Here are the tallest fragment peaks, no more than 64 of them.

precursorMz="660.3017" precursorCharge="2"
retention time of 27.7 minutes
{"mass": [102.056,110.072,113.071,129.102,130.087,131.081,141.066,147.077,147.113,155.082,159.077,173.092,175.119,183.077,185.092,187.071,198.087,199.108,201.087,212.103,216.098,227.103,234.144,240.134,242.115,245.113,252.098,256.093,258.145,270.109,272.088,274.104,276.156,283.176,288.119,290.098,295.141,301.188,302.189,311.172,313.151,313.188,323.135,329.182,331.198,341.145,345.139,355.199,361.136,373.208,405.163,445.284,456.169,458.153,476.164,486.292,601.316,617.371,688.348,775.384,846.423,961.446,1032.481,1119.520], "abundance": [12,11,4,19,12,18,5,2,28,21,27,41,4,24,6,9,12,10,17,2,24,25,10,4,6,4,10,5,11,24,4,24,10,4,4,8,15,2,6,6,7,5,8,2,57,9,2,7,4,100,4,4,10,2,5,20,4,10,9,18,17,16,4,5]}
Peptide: EASADASSDLPEK [confident]
PTMs: none | Elemental formula: C53H86N14O25 | Monoisotopic mass: 1318.5889 Da | Mass error: -0.0 ppm | Intensity explained: 69% | Backbone bonds with an ion: 11 of 12 | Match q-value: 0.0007 | Observed mass: 1318.589 Da
Ions assigned: [(147.113, "y1+"), (276.156, "y2+"), (373.208, "y3+"), (486.292, "y4+"), (601.316, "y5+"), (688.348, "y6+"), (775.384, "y7+"), (846.423, "y8+"), (961.446, "y9+"), (1032.481, "y10+"), (1119.520, "y11+"), (201.087, "b2+"), (288.119, "b3+"), (129.102, "y1-H2O+"), (130.087, "y1-NH3+"), (258.145, "y2-H2O+"), (355.199, "y3-H2O+"), (183.077, "b2-H2O+"), (270.109, "b3-H2O+"), (341.145, "b4-H2O+"), (456.169, "b5-H2O+"), (102.056, "a1+"), (173.092, "a2+"), (131.081, "int. AS-CO"), (141.066, "int. AS-H2O"), (159.077, "int. AS"), (187.071, "int. AD"), (199.108, "int. PE-CO"), (227.103, "int. PE"), (256.093, "int. SAD-H2O"), (272.088, "int. SSD-H2O"), (274.104, "int. SAD"), (290.098, "int. SSD"), (345.139, "int. ASAD"), (361.136, "int. DASS")]

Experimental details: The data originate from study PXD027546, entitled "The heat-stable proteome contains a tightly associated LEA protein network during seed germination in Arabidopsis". Source species: Arabidopsis thaliana. The protease used was trypsin. Acquisition: HCD on Q Exactive HF.